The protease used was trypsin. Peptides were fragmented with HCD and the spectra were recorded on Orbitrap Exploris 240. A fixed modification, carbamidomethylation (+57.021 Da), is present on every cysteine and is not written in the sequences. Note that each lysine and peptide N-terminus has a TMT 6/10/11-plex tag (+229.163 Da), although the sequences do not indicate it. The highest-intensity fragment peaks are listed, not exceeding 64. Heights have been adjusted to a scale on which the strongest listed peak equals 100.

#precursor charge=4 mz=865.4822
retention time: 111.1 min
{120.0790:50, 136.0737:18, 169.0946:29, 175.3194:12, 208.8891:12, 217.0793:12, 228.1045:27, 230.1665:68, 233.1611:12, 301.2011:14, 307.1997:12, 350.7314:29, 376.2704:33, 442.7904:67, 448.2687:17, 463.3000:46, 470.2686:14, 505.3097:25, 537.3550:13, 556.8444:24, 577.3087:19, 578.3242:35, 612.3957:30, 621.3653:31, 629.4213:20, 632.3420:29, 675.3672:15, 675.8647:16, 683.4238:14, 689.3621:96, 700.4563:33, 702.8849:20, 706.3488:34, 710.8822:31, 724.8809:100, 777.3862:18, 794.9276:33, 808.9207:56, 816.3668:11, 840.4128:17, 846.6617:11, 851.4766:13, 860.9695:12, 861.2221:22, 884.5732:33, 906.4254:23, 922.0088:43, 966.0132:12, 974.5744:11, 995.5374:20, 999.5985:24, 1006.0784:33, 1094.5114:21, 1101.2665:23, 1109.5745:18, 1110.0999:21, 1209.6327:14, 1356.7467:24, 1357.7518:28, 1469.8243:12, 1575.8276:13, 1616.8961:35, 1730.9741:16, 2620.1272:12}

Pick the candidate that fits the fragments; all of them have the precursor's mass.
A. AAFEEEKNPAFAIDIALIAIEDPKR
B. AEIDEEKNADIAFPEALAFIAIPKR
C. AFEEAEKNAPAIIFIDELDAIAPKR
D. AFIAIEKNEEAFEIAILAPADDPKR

Choose C, AFEEAEKNAPAIIFIDELDAIAPKR.

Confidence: firm
Explained peaks: y3 (629.4213) | y4 (700.4563) | y4++ (350.7314) | y6 (884.5732) | y6++ (442.7904) | y7 (999.5985) | y8++ (556.8444) | y9++ (621.3653) | y10 (1356.7467) | y11 (1469.8243) | y12 (1616.8961) | y16++ (1006.0784) | b1 (301.2011) | b2 (448.2687) | b3 (577.3087) | b4 (706.3488) | b5 (777.3862) | b6 (906.4254) | b7++ (632.3420) | b8++ (689.3621) | b9++ (724.8809) | b11++ (808.9207) | b13++ (922.0088) | b14++ (995.5374) | y3-NH3 (612.3957) | y4-NH3 (683.4238) | precursor-H2O++++ (860.9695) | precursor-NH3++++ (861.2221) | internal AP (169.0946) | imm(F) (120.0790) | cleaved tag (230.1665) | y10 isotope (1357.7518)